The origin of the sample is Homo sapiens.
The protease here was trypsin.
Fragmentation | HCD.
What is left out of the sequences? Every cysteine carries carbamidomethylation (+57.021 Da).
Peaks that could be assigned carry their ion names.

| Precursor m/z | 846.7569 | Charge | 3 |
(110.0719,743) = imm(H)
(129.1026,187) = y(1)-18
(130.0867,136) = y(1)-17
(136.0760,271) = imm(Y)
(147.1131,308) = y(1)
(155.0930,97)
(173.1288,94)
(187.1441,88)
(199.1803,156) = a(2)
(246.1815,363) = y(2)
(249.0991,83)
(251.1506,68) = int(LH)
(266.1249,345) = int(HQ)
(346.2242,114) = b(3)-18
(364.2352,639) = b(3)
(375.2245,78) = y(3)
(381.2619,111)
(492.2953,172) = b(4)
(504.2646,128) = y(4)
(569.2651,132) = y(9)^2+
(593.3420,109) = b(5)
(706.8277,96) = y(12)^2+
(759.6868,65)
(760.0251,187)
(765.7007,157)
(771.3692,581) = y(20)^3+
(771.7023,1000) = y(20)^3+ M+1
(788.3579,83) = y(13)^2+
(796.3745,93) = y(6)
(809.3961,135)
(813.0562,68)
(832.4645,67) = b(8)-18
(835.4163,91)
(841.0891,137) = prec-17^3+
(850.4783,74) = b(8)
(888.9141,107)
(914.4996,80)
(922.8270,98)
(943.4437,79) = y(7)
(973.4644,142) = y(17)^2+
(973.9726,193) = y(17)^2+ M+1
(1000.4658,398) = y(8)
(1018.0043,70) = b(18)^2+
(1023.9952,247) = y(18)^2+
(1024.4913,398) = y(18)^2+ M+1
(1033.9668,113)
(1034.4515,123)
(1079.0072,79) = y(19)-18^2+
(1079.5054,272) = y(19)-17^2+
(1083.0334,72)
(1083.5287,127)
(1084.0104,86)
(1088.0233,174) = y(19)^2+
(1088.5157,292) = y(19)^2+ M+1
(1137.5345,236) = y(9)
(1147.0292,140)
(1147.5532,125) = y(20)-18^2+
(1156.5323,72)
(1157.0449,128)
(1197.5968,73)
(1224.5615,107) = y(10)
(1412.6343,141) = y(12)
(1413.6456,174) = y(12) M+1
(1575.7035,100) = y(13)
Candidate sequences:
- LLHQTGLSLYSTSHGFYEEEVK [near certain, 99%]
PTMs: none
Elemental formula: C115H172N28O37
Bond coverage: 16 of 21
Order not shown by the fragments: G6-S8, S11-T12, Y17-E18